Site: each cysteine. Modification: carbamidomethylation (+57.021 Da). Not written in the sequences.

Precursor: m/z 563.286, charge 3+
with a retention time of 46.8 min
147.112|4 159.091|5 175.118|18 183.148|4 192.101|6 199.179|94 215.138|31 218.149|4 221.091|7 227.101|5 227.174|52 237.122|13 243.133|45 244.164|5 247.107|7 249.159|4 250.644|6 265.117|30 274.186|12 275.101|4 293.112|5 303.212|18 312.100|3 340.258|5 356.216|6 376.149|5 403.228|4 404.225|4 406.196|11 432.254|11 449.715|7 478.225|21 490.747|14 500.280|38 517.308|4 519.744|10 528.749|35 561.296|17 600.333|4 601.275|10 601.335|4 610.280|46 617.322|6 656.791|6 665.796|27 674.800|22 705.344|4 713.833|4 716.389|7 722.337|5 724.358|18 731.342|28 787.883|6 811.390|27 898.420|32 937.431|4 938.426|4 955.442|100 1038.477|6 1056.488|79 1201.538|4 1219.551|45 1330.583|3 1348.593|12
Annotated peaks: y1 = 175.118, y2 = 303.212, y3 = 432.254, y4 = 561.296, y5 = 724.358, y6 = 811.390, y6(2+) = 406.196, y7 = 898.420, y7(2+) = 449.715, y8 = 955.442, y8(2+) = 478.225, y9 = 1056.488, y9(2+) = 528.749, y10 = 1219.551, y10(2+) = 610.280, y11 = 1348.593, y11(2+) = 674.800, y12(2+) = 731.342, y13(2+) = 787.883, b2 = 227.174, b3 = 340.258, y8-H2O = 937.431, y9-H2O = 1038.477, y9-H2O(2+) = 519.744, y10-H2O = 1201.538, y10-H2O(2+) = 601.275, y11-H2O = 1330.583, y11-H2O(2+) = 665.796, y12-H2O(2+) = 722.337, a2 = 199.179, internal LE-CO = 215.138, internal YT-CO = 237.122, internal LE = 243.133, internal YT-H2O = 247.107, internal YT = 265.117, internal EY-H2O = 275.101, internal EY = 293.112, internal LLE = 356.216, y8-H2O 13C = 938.426
Matches:
1) LLLEYTGSSYEEKR (very high, 99%)
Chemical formula: C75H118N18O26
Calculated mass: 1686.8465 Da
Matched intensity: 85%
Bonds covered: 13 of 13
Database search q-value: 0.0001
From protein: Glutathione S-transferase Mu 4 (Gstm4, Q8R5I6)
Residues: 19-32
Order not shown by the fragments: none

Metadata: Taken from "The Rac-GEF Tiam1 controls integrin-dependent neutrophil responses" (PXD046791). The sample is from Mus musculus. The study asks how the Rac-GEF Tiam1 controls neutrophil adhesion, migration and effector responses. Proteins binding nucleotide-free GST-Rac1-G15A were pulled down from fMLP-stimulated wild type and Tiam1 knockout mouse neutrophils and identified by mass spectrometry. Conditions of this sample: material: neutrophils; treatment: fMLP; bait GST-Rac1-G15A; extract: GST-Rac1-G15A pull-down, high-pH reversed-phase fractions. Proteins were proteolysed with trypsin. MS instrument: Orbitrap Fusion Lumos | fragmentation: HCD.